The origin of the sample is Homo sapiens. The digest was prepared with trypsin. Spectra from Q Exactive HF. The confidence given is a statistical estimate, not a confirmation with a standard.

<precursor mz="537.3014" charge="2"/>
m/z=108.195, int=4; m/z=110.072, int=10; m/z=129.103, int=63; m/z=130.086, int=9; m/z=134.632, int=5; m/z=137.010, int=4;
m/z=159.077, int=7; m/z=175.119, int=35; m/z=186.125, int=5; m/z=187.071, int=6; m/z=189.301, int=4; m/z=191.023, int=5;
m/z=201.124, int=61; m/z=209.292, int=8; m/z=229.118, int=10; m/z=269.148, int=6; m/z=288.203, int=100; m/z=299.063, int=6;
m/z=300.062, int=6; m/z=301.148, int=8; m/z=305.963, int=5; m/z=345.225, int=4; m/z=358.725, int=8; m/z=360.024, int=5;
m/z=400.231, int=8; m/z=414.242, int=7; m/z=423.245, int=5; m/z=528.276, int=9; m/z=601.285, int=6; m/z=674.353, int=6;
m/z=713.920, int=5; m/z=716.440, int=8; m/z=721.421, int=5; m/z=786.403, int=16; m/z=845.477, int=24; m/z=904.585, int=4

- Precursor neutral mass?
  Computed: 1072.588 Da. Method: (m/z − 1.00728) × 2.

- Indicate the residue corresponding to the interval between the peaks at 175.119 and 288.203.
  For a gap of 113.084, the match is leucine or isoleucine (L/I), with residue mass 113.084.

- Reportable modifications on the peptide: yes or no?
  No reportable modification.

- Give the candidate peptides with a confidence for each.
  1) DIEGKKDIR, probable

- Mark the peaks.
  175.12 (y1); 288.20 (y2); 716.44 (y6); 358.73 (y6^2); 845.48 (y7); 423.25 (y7^2); 229.12 (b2); 786.40 (b7); 414.24 (y7-18^2); 201.12 (a2); 159.08 (int(EG-28)); 186.13 (int(GK)); 187.07 (int(EG))